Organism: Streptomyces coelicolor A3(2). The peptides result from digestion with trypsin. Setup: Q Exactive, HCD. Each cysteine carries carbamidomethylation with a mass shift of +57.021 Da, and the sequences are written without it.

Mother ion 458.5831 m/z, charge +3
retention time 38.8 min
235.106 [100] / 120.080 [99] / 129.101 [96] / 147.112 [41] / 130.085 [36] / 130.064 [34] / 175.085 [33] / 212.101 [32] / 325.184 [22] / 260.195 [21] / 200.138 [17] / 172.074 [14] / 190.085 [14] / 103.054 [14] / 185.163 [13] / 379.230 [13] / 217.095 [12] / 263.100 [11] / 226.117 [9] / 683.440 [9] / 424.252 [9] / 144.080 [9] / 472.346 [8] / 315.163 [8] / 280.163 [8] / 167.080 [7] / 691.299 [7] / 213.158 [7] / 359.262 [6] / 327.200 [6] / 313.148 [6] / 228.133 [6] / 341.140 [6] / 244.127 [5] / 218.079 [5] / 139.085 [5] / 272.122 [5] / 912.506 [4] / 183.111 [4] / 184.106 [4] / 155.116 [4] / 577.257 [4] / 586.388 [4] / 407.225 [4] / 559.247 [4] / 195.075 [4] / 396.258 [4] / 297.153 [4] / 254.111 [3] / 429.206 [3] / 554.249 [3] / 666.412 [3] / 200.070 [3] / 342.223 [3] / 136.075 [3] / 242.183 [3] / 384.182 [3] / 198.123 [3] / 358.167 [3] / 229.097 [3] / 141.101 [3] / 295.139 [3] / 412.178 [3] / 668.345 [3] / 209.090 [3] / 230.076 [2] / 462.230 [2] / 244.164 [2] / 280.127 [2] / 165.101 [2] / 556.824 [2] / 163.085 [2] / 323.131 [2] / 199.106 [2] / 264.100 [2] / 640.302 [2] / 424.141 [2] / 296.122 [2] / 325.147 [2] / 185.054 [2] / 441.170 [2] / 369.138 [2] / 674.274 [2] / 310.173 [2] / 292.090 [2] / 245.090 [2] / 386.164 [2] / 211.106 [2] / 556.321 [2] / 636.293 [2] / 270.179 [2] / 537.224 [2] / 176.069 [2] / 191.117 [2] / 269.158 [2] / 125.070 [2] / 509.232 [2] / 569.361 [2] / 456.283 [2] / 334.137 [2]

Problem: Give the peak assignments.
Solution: immonium F = 120.080, y1-H2O = 129.101, y1-NH3 = 130.085, y1 = 147.112, internal-NP-CO = 184.106, internal-LV-CO = 185.163, internal-AK = 200.138, internal-NP = 212.101, internal-LV = 213.158, internal-NL = 228.133, internal-DN = 230.076, a2 = 235.106, y2-H2O = 242.183, internal-KD = 244.127, b2-H2O = 245.090, y2 = 260.195, b2 = 263.100, b5-H2O^2 = 280.127, internal-AKD = 315.163, internal-PNL = 325.184, internal-NLV = 327.200, b3 = 334.137, y6^2 = 342.223, internal-KDN = 358.167, y3 = 359.262, b7-NH3^2 = 386.164, internal-PNLV = 424.252, internal-AKDN = 429.206, internal-DNPN = 441.170, b4 = 462.230, y4 = 472.346, y10^2 = 556.321, y10^2 13C = 556.824, b5-H2O = 559.247, y5-NH3 = 569.361, b5 = 577.257, y5 = 586.388, y6-NH3 = 666.412, b6-NH3 = 674.274, y6 = 683.440, b6 = 691.299, y8 = 912.506

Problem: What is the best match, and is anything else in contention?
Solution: DFAKDNPNLVIK, 0.99

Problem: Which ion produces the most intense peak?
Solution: The peak at m/z 235.106 comes from a2, that is, the first 2 residues (DF), charge 1+, minus CO.

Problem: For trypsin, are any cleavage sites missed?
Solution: Missed after K4; count 1.

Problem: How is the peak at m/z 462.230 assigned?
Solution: m/z 462.230 is assigned as b4, that is, the first 4 residues (DFAK), charge 1+.